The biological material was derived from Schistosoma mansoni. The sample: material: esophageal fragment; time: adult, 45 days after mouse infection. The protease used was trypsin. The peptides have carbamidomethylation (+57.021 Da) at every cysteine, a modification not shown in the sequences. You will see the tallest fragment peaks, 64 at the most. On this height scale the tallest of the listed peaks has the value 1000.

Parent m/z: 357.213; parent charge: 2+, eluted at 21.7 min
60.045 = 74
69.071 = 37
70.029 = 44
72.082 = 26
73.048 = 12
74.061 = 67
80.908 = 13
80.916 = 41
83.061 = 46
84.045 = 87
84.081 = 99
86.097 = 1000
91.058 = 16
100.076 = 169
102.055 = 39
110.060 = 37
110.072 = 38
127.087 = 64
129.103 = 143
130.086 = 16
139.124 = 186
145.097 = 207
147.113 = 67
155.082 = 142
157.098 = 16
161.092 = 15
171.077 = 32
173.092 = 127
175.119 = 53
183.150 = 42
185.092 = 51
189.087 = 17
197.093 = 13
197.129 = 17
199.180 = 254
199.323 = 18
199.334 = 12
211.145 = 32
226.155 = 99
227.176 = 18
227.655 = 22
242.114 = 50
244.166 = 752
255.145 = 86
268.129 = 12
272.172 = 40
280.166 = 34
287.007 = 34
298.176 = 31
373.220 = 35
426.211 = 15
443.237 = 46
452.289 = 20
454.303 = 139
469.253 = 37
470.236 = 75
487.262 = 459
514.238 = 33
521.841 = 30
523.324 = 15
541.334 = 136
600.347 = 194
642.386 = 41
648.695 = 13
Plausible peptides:
* ATSPIPK, probability 99%
PTMs: none; Formula: C32H56N8O10; Share of listed intensity explained: 59%; From protein: Cytochrome c oxidase subunit 6A1, mitochondrial (G4VFB1); Position in protein: 102-108; Taxon: Schistosoma mansoni; Measured neutral mass: 712.411 Da
Ions assigned:
60.045 = 74 S immonium
69.071 = 37 ?
70.029 = 44 ?
72.082 = 26 ?
73.048 = 12 ?
74.061 = 67 T immonium
80.908 = 13 ?
80.916 = 41 ?
83.061 = 46 ?
84.045 = 87 ?
84.081 = 99 K-NH3 immonium
86.097 = 1000 L/I immonium
91.058 = 16 ?
100.076 = 169 ?
102.055 = 39 ?
110.060 = 37 ?
110.072 = 38 ?
127.087 = 64 ?
129.103 = 143 y1-H2O
130.086 = 16 y1-NH3
139.124 = 186 ?
145.097 = 207 a2
147.113 = 67 y1
155.082 = 142 b2-H2O
157.098 = 16 internal SP-CO
161.092 = 15 internal TS-CO
171.077 = 32 internal TS-H2O
173.092 = 127 b2
175.119 = 53 ?
183.150 = 42 internal PI-CO
185.092 = 51 internal SP
189.087 = 17 internal TS
197.093 = 13 ?
197.129 = 17 ?
199.180 = 254 ?
199.323 = 18 ?
199.334 = 12 ?
211.145 = 32 internal PI
226.155 = 99 y2-H2O
227.176 = 18 ?
227.655 = 22 y4++
242.114 = 50 b3-H2O
244.166 = 752 y2
255.145 = 86 ?
268.129 = 12 ?
272.172 = 40 ?
280.166 = 34 internal SPI-H2O
287.007 = 34 ?
298.176 = 31 internal SPI
373.220 = 35 ?
426.211 = 15 ?
443.237 = 46 ?
452.289 = 20 ?
454.303 = 139 y4
469.253 = 37 ?
470.236 = 75 ?
487.262 = 459 ?
514.238 = 33 ?
521.841 = 30 ?
523.324 = 15 y5-H2O
541.334 = 136 y5
600.347 = 194 ?
642.386 = 41 y6
648.695 = 13 ?